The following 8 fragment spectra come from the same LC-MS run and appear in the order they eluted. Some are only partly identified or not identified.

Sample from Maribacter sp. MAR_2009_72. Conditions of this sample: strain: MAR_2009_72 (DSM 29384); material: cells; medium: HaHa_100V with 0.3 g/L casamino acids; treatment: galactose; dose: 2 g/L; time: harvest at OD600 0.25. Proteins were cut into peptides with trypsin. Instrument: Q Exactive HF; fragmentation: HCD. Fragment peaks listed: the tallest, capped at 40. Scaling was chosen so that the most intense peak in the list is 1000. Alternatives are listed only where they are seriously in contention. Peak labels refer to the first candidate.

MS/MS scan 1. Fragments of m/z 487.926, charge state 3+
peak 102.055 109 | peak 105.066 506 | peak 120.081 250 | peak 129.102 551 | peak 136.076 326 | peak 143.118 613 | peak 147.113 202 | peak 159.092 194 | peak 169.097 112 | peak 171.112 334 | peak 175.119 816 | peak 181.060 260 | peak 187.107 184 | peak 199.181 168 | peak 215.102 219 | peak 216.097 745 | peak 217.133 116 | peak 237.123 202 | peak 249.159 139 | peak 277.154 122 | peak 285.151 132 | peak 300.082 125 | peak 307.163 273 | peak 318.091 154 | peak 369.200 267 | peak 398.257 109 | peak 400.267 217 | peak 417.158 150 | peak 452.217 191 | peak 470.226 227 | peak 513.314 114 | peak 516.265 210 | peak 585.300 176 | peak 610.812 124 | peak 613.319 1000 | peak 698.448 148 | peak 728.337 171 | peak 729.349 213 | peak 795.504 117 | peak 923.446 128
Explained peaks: y1 (147.113) | y6++ (369.200) | y8 (923.446) | y11++ (610.812) | b2 (171.112) | y1-H2O (129.102) | a2 (143.118)
Peptide matches:
  GIAPTVDAME[Methyl]STKK, speculative

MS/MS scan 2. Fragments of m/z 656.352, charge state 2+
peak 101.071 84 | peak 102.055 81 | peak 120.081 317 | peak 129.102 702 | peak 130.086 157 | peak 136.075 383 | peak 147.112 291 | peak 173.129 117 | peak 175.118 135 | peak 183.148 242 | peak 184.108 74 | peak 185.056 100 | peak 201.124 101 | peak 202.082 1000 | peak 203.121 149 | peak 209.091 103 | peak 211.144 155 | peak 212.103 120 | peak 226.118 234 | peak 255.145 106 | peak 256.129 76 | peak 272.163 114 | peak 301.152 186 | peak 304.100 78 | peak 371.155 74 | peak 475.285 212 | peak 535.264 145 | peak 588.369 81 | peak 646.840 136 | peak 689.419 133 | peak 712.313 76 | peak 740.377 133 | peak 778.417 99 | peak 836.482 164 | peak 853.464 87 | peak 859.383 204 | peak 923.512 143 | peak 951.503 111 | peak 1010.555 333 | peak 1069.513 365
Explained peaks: y1 (147.112) | y4 (475.285) | y5 (588.369) | y6 (689.419) | y7 (836.482) | y8 (923.512) | y9 (1010.555) | b2 (202.082) | b3 (301.152) | y1-H2O (129.102) | y1-NH3 (130.086) | b2-NH3 (185.056) | b4-NH3 (371.155) | p-H2O++ (646.840) | int. IS-CO (173.129) | int. IS (201.124) | imm(Q) (101.071) | imm(F) (120.081)
Peptide matches:
  SNVSSFTISQIK via the M+1 peak, firm
PTMs: none
Bond coverage: 8 of 11

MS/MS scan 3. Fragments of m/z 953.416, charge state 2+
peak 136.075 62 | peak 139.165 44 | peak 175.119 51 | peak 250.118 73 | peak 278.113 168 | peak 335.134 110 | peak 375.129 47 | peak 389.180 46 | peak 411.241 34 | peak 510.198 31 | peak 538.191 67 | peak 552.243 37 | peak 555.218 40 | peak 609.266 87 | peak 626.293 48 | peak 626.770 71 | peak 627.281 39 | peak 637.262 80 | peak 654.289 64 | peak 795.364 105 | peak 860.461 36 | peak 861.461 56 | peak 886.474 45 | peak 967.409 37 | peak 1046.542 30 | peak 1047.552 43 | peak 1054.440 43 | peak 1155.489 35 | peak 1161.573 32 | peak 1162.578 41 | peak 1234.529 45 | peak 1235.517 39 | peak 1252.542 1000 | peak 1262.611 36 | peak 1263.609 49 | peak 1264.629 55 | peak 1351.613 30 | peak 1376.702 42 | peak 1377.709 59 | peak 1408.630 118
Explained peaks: none made
Peptide matches: no confident match

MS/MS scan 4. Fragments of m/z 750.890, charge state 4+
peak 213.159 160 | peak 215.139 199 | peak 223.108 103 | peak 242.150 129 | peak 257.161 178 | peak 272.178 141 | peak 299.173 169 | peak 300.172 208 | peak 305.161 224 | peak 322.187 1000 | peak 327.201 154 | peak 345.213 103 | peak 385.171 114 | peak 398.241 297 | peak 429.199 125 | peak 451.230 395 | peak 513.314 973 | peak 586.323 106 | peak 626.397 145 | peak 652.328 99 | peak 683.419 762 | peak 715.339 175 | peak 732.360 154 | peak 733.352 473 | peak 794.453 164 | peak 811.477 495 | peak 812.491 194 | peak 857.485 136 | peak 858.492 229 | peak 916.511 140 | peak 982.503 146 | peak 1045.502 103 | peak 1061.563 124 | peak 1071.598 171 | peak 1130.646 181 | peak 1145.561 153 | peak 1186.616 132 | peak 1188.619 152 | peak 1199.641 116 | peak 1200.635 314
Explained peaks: y4 (513.314) | y4++ (257.161) | y5 (626.397) | y6 (683.419) | y9 (1061.563) | y18++ (1045.502) | b2 (213.159) | b3 (327.201) | b4 (398.241) | b8 (811.477) | y10-H2O++ (586.323) | y12-NH3++ (732.360) | b8-NH3 (794.453) | int. IQ (242.150) | int. LNA (299.173)
Peptide matches:
  VLNAIQTAVTENGAHQYQSYQGLPQLR via the M+1 peak, good
PTMs: none
Bond coverage: 9 of 26

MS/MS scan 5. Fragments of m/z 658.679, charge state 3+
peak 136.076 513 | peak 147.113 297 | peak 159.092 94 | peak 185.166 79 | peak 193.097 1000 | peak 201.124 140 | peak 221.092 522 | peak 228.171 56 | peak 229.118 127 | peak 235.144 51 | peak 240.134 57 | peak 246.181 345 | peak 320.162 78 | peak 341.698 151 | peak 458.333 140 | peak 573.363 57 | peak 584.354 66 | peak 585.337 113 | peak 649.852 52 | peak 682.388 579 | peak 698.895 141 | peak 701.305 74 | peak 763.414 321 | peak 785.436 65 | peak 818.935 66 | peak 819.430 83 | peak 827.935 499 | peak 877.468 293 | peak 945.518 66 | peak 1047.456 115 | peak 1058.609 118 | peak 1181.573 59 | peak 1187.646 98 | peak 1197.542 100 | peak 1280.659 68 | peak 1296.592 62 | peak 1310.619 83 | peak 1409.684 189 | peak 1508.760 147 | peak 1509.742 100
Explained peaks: y1 (147.113) | y2 (246.181) | y4 (458.333) | y5 (573.363) | y7 (785.436) | y10++ (584.354) | y12++ (698.895) | y13++ (763.414) | y14++ (827.935) | y15++ (877.468) | b2 (221.092) | b3 (320.162) | y2-H2O (228.171) | y14-H2O++ (818.935) | y14-NH3++ (819.430) | a2 (193.097) | int. VE-CO (201.124) | int. VE (229.118) | imm(Y) (136.076)
Peptide matches:
  GYVEENDIVR[Methyl]PDDLVVK, tentative
  GYVEEND[Methyl]IVRPDDLVVK, speculative
  GYVEENDIVRPD[Methyl]DLVVK, speculative
Same sequence; the site is what is uncertain.

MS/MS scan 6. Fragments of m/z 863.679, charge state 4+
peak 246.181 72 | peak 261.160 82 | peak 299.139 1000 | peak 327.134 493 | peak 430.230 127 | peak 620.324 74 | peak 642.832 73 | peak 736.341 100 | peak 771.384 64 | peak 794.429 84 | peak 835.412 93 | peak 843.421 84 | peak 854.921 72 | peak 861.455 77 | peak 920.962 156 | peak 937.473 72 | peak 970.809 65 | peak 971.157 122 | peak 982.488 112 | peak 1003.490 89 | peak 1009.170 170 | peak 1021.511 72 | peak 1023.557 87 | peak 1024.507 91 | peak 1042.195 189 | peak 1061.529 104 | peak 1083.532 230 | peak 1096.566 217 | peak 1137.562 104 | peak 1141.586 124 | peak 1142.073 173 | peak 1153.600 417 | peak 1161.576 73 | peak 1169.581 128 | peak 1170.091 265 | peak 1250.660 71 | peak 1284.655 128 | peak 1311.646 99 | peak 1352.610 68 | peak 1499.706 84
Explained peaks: y4 (430.230) | y7 (794.429) | y10 (1137.562) | y11 (1250.660) | y13++ (771.384) | y16++ (920.962) | y21++ (1141.586) | y22++ (1170.091) | y27+++ (970.809) | y28+++ (1009.170) | y29+++ (1042.195) | y30+++ (1096.566) | b2 (327.134) | y22-NH3++ (1161.576) | a2 (299.139)
Peptide matches:
  YYVDTDINKGPGSSIGLEYQILDDARHPDAK via the M+1 peak, good
PTMs: none
Bond coverage: 12 of 30

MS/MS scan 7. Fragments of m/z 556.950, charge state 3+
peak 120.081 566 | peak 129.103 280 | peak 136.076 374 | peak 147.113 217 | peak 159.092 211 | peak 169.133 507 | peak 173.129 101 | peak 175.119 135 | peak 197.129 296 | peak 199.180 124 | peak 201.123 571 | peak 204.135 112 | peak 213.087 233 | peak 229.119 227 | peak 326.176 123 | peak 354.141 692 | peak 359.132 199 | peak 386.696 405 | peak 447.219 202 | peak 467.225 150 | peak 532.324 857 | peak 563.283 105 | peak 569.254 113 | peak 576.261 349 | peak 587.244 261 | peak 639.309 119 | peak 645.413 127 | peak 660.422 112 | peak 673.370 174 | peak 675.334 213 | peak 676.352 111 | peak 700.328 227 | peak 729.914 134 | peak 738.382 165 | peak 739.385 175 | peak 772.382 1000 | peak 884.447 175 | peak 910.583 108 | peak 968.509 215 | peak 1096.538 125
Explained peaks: y1 (147.113) | y2 (204.135) | y5 (447.219) | y6 (576.261) | y7 (675.334) | y8 (772.382) | y8++ (386.696) | y10 (968.509) | b2 (229.119) | b5 (587.244) | b6 (700.328) | y1-H2O (129.103) | a2 (201.123) | int. DWG (359.132) | int. PVEGGE (569.254) | imm(W) (159.092)
Peptide matches:
  DLDWGIPVPVEGGEGK via the M+1 peak, firm
PTMs: none
Bond coverage: 9 of 15

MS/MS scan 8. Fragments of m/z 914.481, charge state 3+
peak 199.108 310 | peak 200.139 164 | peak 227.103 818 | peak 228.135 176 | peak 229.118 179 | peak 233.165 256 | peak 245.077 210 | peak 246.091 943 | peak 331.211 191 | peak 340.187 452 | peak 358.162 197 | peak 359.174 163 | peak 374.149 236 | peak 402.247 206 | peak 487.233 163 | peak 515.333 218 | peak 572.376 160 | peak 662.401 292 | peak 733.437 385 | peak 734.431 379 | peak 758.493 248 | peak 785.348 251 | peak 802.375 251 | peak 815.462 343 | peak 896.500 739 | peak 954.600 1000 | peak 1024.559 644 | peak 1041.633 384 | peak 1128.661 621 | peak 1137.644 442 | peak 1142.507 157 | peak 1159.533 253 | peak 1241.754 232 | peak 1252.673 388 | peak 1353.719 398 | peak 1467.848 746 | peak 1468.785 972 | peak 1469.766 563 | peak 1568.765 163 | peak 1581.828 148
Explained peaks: y5 (572.376) | y9 (954.600) | y10 (1041.633) | y11 (1128.661) | y12 (1241.754) | y14 (1467.848) | y14++ (734.431) | b2 (246.091) | b3 (374.149) | b4 (487.233) | b7 (802.375) | b10 (1159.533) | b7-NH3 (785.348) | b10-NH3 (1142.507) | int. EIP (340.187) | int. IDE (358.162)
Peptide matches:
  MNQLSEVIDEIPELSSPVSVVNLVK via the M+2 peak, good
PTMs: none
Bond coverage: 11 of 24